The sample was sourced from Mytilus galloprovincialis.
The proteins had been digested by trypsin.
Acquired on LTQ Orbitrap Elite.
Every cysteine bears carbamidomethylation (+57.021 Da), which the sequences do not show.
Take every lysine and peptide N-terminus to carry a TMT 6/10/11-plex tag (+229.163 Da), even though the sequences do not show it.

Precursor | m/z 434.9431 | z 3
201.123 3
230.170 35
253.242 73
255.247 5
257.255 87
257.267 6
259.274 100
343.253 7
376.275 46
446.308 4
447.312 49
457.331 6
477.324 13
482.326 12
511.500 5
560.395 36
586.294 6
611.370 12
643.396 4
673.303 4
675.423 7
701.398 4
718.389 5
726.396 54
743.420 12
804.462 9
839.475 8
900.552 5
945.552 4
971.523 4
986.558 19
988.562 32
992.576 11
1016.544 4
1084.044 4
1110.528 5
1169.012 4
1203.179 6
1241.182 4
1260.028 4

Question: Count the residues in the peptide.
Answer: The peptide is 7 residues long.

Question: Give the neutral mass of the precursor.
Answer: From (m/z − 1.00728) × 3 we get 1301.807 Da.

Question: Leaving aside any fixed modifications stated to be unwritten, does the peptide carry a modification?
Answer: The answer is no.

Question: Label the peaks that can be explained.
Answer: y1 +K at 376.28 | y2 +A at 447.31 | y3 +L at 560.40 | y4 +D at 675.42 | y5 +E at 804.46 | b1 +L at 343.25 | b4 +RED at 743.42 | b2-NH3 at 482.33 | b3-NH3 at 611.37 | b4-NH3 at 726.40 | b5-NH3 at 839.48 | tag ion at 230.17

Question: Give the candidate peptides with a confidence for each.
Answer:
#1 LREDLAK - 98%

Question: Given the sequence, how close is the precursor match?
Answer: m/z calculated: 434.9430. Resulting error: +0.1 ppm.

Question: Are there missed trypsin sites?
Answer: Count: 1. Location: after R2.

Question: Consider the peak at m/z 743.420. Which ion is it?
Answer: The peak at m/z 743.420 is the ion b4, which here means the first 4 residues (LRED), charge 1+.